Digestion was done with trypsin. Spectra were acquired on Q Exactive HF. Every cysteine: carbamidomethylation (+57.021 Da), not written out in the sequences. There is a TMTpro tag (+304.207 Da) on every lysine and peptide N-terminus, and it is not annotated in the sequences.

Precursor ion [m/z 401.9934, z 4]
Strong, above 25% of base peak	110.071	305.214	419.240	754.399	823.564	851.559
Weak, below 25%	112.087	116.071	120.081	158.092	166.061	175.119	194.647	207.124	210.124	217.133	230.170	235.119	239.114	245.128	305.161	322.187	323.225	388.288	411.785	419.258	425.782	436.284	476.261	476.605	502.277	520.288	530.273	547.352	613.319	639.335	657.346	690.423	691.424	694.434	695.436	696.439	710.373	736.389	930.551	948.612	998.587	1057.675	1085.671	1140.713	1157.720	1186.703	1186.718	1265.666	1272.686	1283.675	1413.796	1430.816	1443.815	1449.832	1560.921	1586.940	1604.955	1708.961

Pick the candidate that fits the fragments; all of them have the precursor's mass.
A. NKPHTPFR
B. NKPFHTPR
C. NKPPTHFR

The answer is A. For the b and y ions, the match counts are 13 for A, 8 for B and 9 for C.

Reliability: secure, 99%
Marked peaks: 110.07 (imm(H)), 112.09 (imm(R-NH3)), 120.08 (imm(F)), 158.09 (y1-NH3), 175.12 (y1), 207.12 (PH-CO internal), 210.12 (y3²⁺), 217.13 (PF-CO internal), 235.12 (PH internal), 239.11 (HT internal), 245.13 (PF internal), 305.16 (y2-NH3), 305.21 (cleaved tag), 322.19 (y2), 419.24 (y3), 419.26 (b1), 502.28 (y4-H2O), 520.29 (y4), 639.34 (y5-H2O), 657.35 (y5), 736.39 (y6-H2O), 754.40 (y6), 823.56 (a2), 851.56 (b2), 948.61 (b3), 1057.68 (a4), 1085.67 (b4), 1186.70 (y7), 1186.72 (b5), 1604.96 (p)